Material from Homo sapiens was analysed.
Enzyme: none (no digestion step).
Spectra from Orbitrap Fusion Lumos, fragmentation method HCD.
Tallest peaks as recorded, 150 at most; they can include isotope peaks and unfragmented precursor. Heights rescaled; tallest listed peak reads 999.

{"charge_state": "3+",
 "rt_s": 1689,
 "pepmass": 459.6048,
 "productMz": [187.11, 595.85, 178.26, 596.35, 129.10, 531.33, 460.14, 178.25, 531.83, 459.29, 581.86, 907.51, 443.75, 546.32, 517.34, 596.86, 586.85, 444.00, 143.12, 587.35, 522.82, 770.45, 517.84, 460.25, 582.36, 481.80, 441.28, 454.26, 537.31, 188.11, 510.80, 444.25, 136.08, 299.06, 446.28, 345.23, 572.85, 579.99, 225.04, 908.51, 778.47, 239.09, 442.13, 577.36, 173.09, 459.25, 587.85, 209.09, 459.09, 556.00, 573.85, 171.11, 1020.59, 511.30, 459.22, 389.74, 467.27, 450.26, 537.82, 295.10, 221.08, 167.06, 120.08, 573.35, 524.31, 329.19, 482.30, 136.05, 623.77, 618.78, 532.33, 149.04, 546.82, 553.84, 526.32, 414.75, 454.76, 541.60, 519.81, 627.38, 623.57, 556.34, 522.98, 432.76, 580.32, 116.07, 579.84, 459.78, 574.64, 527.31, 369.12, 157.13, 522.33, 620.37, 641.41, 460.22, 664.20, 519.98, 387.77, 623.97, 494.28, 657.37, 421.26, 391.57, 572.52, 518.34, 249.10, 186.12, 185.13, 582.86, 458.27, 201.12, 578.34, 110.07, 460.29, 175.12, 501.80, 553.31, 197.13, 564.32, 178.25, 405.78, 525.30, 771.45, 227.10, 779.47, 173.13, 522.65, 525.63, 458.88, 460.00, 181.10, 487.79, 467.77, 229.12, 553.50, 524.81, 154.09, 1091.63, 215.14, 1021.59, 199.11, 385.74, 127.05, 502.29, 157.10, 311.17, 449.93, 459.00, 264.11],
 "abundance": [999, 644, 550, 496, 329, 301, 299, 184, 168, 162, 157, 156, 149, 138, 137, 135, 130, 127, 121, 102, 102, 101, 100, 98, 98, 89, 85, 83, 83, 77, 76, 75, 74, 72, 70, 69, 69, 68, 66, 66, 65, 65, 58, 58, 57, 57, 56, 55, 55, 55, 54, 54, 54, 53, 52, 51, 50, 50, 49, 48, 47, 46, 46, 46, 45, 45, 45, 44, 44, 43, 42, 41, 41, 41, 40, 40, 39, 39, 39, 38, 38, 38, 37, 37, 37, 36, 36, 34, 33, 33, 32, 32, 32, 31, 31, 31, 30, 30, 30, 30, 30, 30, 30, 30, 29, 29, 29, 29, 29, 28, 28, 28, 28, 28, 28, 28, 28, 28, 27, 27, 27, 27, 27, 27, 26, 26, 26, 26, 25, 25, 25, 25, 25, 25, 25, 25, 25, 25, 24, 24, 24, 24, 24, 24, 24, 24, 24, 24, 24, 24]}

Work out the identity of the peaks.
ion	m/z
imm H	110.07
a2	143.12
b2	171.11
y2	187.11
y2 isotope	188.11
b4	421.26
b9²⁺	481.80
b9²⁺ isotope	482.30
b10-H2O²⁺	522.33
b10-NH3²⁺	522.82
b10²⁺	531.33
b10²⁺ isotope	531.83
b10²⁺ 2nd isotope	532.33
b5	577.36
b11-H2O²⁺	586.85
b11-H2O²⁺ isotope	587.35
b11-H2O²⁺ 2nd isotope	587.85
b11²⁺	595.85
b11²⁺ isotope	596.35
b11²⁺ 2nd isotope	596.86

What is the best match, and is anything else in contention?
GLIHRKTVGVEPA (near certain, 98%)

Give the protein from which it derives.
Large ribosomal subunit protein eL28 (RPL28, P46779), residues 42 to 54.

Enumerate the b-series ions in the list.
b2, b4, b5, b9, b10 and b11.

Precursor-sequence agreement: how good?
m/z (calc) = 459.6051; error = -0.7 ppm.